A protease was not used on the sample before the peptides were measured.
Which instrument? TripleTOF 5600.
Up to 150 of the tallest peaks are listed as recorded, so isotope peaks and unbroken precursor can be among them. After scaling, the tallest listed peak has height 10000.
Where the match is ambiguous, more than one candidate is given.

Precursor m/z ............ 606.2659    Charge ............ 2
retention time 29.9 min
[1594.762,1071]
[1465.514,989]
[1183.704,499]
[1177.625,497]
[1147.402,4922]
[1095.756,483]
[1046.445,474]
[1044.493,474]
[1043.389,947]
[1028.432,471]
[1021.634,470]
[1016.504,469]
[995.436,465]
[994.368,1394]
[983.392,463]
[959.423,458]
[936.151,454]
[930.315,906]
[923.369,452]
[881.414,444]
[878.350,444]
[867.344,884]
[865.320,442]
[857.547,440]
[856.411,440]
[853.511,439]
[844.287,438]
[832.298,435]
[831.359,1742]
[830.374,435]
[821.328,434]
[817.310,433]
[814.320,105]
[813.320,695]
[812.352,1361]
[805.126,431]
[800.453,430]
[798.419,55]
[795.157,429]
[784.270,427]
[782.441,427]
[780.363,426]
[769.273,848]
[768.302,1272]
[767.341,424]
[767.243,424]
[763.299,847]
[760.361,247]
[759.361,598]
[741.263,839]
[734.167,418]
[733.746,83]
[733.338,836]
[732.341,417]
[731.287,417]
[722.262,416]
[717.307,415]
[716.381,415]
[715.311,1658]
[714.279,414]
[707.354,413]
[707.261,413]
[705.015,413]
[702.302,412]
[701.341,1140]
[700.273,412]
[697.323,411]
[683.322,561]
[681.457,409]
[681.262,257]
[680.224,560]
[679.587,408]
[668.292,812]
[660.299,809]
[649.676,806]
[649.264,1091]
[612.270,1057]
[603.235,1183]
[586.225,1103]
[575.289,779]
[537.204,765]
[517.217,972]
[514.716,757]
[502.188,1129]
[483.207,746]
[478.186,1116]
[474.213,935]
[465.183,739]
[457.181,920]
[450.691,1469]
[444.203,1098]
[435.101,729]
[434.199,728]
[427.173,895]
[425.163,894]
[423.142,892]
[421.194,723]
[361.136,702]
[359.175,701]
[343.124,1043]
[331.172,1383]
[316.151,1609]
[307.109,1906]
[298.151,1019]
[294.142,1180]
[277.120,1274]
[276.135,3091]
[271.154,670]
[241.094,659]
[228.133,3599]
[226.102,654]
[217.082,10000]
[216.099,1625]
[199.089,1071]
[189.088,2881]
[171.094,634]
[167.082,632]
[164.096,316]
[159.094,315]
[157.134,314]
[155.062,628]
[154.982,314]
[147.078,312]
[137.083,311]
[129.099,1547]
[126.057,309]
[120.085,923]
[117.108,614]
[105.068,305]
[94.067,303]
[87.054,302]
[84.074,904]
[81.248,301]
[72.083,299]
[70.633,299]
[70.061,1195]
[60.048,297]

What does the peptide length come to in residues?
It has 11 residues.

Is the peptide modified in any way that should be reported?
No, nothing to report.

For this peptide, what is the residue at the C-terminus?
Residue: phenylalanine (F).

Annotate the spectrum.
[(294.142, "y2"), (768.302, "y7"), (995.436, "y9"), (217.082, "b2"), (316.151, "b3"), (444.203, "b4"), (717.307, "b7"), (831.359, "b8"), (1046.445, "b10"), (276.135, "y2-H2O"), (277.120, "y2-NH3"), (478.186, "y4-NH3"), (649.264, "y6-H2O"), (878.350, "y8-H2O"), (427.173, "b4-NH3"), (700.273, "b7-NH3"), (813.320, "b8-H2O"), (1028.432, "b10-H2O"), (189.088, "a2"), (72.083, "Imm-V"), (87.054, "Imm-N"), (814.320, "b8-H2O isotope")]

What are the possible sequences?
SEVQTDGNSQF (prob. 99%)

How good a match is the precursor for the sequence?
Theoretical m/z = 606.2624, thus error = +5.8 ppm.